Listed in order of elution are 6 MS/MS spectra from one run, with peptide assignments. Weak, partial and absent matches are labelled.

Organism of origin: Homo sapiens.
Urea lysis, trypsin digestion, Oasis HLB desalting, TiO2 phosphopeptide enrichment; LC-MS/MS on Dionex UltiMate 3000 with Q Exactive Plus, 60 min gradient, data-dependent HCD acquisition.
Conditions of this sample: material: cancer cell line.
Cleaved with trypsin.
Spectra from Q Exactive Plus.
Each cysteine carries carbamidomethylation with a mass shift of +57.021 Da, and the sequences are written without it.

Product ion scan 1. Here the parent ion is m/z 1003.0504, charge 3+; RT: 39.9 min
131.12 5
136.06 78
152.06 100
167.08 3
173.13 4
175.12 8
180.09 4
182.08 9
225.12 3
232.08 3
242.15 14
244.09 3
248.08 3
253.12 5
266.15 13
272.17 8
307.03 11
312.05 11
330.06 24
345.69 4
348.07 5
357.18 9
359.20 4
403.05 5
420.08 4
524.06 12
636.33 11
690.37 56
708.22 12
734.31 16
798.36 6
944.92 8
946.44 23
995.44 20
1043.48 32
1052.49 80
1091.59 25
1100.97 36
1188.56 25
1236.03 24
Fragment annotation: 175.12 is y1 +R; 272.17 is y2 +P; 359.20 is y3 +S; 690.37 is y6 +PPH; 345.69 is y6(2+); 944.92 is y17(2+); 995.44 is y18(2+) +T; 242.15 is b2 +LQ; 357.18 is b3 +D; 946.44 is y18-H3PO4(2+); 1052.49 is y20-H3PO4(2+); 225.12 is b2-NH3; 708.22 is b6-H3PO4
Best match: LQDS[+79.9663]S[+79.9663]DPDTGSEEEGSSRLS[+79.9663]PPHSPR [65%]; LQDS[+79.9663]S[+79.9663]DPDTGSEEEGSS[+79.9663]RLSPPHSPR [10%]; LQDS[+79.9663]S[+79.9663]DPDTGSEEEGS[+79.9663]SRLSPPHSPR [5%]; LQDS[+79.9663]S[+79.9663]DPDTGS[+79.9663]EEEGSSRLSPPHSPR [5%]
Same sequence; the site is what is uncertain.
Protein match: Rho guanine nucleotide exchange factor 2 (ARHGEF2, Q92974) | Position in protein: 937-962 | Observed mass: 3006.129 Da

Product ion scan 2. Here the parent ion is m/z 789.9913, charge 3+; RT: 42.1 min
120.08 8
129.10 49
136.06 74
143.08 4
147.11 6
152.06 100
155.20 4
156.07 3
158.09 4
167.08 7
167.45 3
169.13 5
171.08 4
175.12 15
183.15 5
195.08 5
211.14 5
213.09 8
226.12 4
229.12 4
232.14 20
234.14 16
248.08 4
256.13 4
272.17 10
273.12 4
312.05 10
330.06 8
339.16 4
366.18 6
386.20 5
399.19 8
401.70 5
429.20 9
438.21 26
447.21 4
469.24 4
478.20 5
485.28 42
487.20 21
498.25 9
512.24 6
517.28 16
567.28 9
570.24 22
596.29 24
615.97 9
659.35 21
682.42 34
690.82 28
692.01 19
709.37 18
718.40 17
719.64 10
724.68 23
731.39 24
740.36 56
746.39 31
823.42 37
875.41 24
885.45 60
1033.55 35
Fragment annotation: 147.11 is y1 +K; 234.14 is y2 +S; 596.29 is y6; 709.37 is y7 +L; 823.42 is y8 +N; 1033.55 is y10 +PL; 517.28 is y10(2+); 229.12 is b2 +LD; 366.18 is b3 +H; 129.10 is y1-H2O; 690.82 is y13-H3PO4(2+); 487.20 is b8-H3PO4(2+)
Best match: LDHS[+79.9663]RSNT[+79.9663]PS[+79.9663]PLNLSSTSSK [55%]; LDHSRS[+79.9663]NT[+79.9663]PS[+79.9663]PLNLSSTSSK [35%]
Same sequence; the site is what is uncertain.
Protein match: Zinc finger E-box-binding homeobox 2 (ZEB2, O60315) | Position in protein: 775-794 | Observed mass: 2366.952 Da

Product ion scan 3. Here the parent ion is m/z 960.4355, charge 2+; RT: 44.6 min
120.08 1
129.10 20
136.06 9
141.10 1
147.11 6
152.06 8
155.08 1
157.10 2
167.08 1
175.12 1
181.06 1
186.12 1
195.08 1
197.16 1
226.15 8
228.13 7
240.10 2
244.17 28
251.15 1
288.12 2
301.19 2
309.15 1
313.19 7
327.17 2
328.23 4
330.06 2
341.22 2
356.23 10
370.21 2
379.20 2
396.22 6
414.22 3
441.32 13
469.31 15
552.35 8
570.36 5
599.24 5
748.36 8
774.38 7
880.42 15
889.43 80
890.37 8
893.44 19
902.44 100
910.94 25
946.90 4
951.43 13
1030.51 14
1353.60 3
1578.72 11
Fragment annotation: 147.11 is y1 +K; 244.17 is y2 +P; 599.24 is y5 +STS[+79.9663]; 890.37 is y8 +SGF; 186.12 is b2 +KG; 356.23 is b4 +GL; 469.31 is b5 +L; 570.36 is b6 +T; 1030.51 is b10; 129.10 is y1-H2O; 226.15 is y2-H2O; 552.35 is b6-H2O; 1578.72 is b16-H3PO4; 328.23 is a4; 441.32 is a5; 951.43 is p-H2O(2+); 228.13 is int. GGL; 341.22 is int. GGLL; 120.08 is Imm-F
Best match: KGGLLTSEEDSGFSTS[+79.9663]PK [95%]
Monoisotopic mass: 1918.8561 Da | Protein match: Zinc finger protein 148 (ZNF148, Q9UQR1) | Position in protein: 291-308 | Observed mass: 1918.856 Da

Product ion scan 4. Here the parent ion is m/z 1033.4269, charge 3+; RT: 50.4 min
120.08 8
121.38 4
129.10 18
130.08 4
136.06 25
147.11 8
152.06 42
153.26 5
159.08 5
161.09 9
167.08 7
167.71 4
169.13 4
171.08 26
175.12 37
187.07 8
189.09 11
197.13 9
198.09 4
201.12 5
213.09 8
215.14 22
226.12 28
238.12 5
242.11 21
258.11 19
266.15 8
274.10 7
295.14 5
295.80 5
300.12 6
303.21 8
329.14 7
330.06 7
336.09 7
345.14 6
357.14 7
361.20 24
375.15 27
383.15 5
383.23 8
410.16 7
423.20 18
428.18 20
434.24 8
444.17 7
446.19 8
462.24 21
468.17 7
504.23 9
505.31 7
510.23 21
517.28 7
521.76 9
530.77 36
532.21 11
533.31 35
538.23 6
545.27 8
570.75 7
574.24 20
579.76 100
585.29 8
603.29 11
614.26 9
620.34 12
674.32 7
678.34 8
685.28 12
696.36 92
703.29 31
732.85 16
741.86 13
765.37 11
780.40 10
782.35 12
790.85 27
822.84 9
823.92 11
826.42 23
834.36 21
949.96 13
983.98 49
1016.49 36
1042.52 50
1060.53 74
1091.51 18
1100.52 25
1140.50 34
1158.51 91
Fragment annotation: 175.12 is y1 +R; 361.20 is y2 +W; 462.24 is y3 +T; 696.36 is y5 +PH; 1158.51 is y9; 579.76 is y9(2+); 189.09 is b2 +TS; 375.15 is b4 +AD; 446.19 is b5 +A; 574.24 is b6 +Q; 703.29 is b7 +E; 678.34 is y5-H2O; 765.37 is y6-H3PO4; 1060.53 is y9-H3PO4; 1140.50 is y9-H2O; 530.77 is y9-H3PO4(2+); 570.75 is y9-H2O(2+); 614.26 is y10-H3PO4(2+); 790.85 is y13-H3PO4(2+); 834.36 is y14-H3PO4(2+); 171.08 is b2-H2O; 242.11 is b3-H2O; 357.14 is b4-H2O; 428.18 is b5-H2O; 685.28 is b7-H2O; 161.09 is a2; 159.08 is int. SA; 169.13 is int. PV-CO; 187.07 is int. AD; 197.13 is int. PV; 226.12 is int. PQ; 258.11 is int. QE; 274.10 is int. SAD; 329.14 is int. AQE; 336.09 is int. PAS[+79.9663]; 345.14 is int. SADA; 383.23 is int. PVVS; 444.17 is int. DAQE; 532.21 is int. PAS[+79.9663]PV
Best match: TSADAQEPAS[+79.9663]PVVSPQQS[+79.9663]PPTS[+79.9663]PHTWR [70%]; TSADAQEPASPVVS[+79.9663]PQQS[+79.9663]PPTS[+79.9663]PHTWR [20%]; TSADAQEPAS[+79.9663]PVVS[+79.9663]PQQSPPTS[+79.9663]PHTWR [5%]
Same sequence; the site is what is uncertain.
Protein match: RalBP1-associated Eps domain-containing protein 1 (REPS1, Q96D71) | Position in protein: 153-179 | Observed mass: 3097.259 Da

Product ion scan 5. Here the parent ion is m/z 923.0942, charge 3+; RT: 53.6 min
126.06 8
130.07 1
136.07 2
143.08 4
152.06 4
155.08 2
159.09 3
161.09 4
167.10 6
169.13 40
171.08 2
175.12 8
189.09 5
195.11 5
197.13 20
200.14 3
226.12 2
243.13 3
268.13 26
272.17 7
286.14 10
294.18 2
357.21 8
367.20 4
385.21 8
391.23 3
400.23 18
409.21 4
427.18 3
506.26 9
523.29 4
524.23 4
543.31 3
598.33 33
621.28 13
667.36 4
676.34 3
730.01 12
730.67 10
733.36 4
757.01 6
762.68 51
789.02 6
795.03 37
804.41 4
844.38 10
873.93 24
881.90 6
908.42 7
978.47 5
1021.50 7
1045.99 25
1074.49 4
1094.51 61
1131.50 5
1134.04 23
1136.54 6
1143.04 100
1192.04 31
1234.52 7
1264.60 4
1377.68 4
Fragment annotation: 175.12 is y1 +R; 400.23 is y3 +PQ; 598.33 is y5 +PT; 1234.52 is y11; 881.90 is y15(2+); 1192.04 is y21(2+); 189.09 is b2 +ST; 286.14 is b3 +P; 385.21 is b4 +V; 667.36 is y6-H3PO4; 804.41 is y7-H3PO4; 978.47 is y9-H3PO4; 1136.54 is y11-H3PO4; 1264.60 is y12-H3PO4; 1377.68 is y13-H3PO4; 1045.99 is y19-H3PO4(2+); 1143.04 is y21-H3PO4(2+); 171.08 is b2-H2O; 268.13 is b3-H2O; 367.20 is b4-H2O; 161.09 is a2; 357.21 is a4; 169.13 is int. PV-CO; 195.11 is int. PP; 197.13 is int. PV; 226.12 is int. PQ; 294.18 is int. PVP; 391.23 is int. PVPP; 409.21 is int. PPVD; 427.18 is int. PVDD; 506.26 is int. PPPVD; 524.23 is int. PPVDD; 621.28 is int. PPPVDD; 159.09 is Imm-W
Best match: STPVPPPVDDTWLQSASSHS[+79.9663]PTPQR [95%]
Monoisotopic mass: 2766.2650 Da | Protein match: Dynamin-2 (DNM2, P50570) | Position in protein: 745-769 | Observed mass: 2766.261 Da

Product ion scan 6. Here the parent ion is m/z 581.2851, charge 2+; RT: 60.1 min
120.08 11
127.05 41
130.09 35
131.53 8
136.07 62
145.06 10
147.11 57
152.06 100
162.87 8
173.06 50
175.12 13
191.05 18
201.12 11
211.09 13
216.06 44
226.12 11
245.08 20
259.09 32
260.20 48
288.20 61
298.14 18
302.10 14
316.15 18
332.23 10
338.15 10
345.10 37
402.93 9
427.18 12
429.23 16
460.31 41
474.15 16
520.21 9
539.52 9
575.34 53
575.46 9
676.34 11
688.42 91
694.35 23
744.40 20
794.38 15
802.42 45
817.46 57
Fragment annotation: 147.11 is y1 +K; 260.20 is y2 +I; 460.31 is y4 +SL; 575.34 is y5 +D; 688.42 is y6 +L; 817.46 is y7 +E; 216.06 is b2 +[+43.0058]-GD; 345.10 is b3 +E; 474.15 is b4 +E; 130.09 is y1-NH3; 201.12 is int. SL; 245.08 is int. DE; 259.09 is int. EE; 298.14 is int. LDS-H2O; 316.15 is int. LDS; 429.23 is int. LDSL
Best match: [+43.0058]-GDEELDSLIK [90%]
Monoisotopic mass: 1160.5561 Da | Observed mass: 1160.556 Da